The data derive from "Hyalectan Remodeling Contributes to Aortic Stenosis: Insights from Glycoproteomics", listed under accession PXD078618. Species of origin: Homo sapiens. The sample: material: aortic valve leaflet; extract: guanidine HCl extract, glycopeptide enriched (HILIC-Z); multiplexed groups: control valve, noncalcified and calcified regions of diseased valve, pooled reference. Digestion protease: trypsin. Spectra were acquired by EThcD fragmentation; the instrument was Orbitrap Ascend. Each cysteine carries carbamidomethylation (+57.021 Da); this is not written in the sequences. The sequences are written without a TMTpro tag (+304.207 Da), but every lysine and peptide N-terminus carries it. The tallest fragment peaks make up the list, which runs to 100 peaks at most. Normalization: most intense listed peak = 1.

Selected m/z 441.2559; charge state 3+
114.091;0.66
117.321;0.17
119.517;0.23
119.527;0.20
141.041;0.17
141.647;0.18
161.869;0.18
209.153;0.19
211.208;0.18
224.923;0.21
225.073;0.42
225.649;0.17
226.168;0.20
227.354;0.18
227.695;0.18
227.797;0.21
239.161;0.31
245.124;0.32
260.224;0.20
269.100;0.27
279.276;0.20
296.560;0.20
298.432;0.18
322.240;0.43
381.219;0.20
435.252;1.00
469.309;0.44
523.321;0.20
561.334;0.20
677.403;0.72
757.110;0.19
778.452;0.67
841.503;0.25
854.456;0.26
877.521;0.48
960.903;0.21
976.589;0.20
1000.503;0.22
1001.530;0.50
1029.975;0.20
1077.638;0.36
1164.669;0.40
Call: FAHTVVTSR (0.99)
Calculated monoisotopic mass: 1320.7475 Da
Precursor error: -1.2 ppm
Backbone bonds with an ion: 8 of 8
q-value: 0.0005
Neutral mass: 1320.746 Da
Interpreted peaks:
* 561.334 = y5
* 854.456 = z8
* 523.321 = b2
* 381.219 = b4++
* 469.309 = c1
* 677.403 = c3
* 778.452 = c4
* 877.521 = c5
* 976.589 = c6
* 1077.638 = c7
* 1164.669 = c8
* 245.124 = y2-NH3
* 435.252 = precursor-H2O+++